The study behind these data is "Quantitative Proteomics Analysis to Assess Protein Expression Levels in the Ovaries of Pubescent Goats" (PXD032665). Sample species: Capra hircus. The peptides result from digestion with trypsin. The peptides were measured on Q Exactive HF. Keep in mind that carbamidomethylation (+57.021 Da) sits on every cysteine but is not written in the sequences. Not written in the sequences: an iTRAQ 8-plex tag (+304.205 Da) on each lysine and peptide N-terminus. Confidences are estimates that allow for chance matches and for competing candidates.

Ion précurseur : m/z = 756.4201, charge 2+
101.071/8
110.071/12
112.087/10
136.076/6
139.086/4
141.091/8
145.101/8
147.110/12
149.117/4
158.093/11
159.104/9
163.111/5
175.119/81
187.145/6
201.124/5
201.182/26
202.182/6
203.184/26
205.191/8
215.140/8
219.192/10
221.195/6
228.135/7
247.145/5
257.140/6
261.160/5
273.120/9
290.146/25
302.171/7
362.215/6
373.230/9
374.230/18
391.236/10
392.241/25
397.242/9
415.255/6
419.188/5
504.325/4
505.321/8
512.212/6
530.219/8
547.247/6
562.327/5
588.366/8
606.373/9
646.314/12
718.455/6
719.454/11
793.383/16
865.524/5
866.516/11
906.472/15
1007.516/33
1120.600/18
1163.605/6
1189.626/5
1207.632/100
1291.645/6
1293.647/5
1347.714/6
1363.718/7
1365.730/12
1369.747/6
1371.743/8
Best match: SITLFVQEDR
Reliability: 99%
Modifications: only the fixed ones
Calculated mass: 1510.8298 Da
Explained intensity: 46%
Bond coverage: 9 of 9
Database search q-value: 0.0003
From protein: Thrombospondin-1 (THBS1, A0A452F1G2)
Identified fragments:
* 175.119 = y1
* 290.146 = y2
* 419.188 = y3
* 547.247 = y4
* 646.314 = y5
* 793.383 = y6
* 906.472 = y7
* 1007.516 = y8
* 1120.600 = y9
* 392.241 = b1
* 505.321 = b2
* 606.373 = b3
* 719.454 = b4
* 866.516 = b5
* 158.093 = y1-NH3
* 273.120 = y2-NH3
* 530.219 = y4-NH3
* 588.366 = b3-H2O
* 187.145 = int(IT-CO)
* 215.140 = int(IT)
* 228.135 = int(VQ)
* 247.145 = int(FV)
* 261.160 = int(LF)
* 101.071 = Imm-Q
* 112.087 = Imm-R-NH3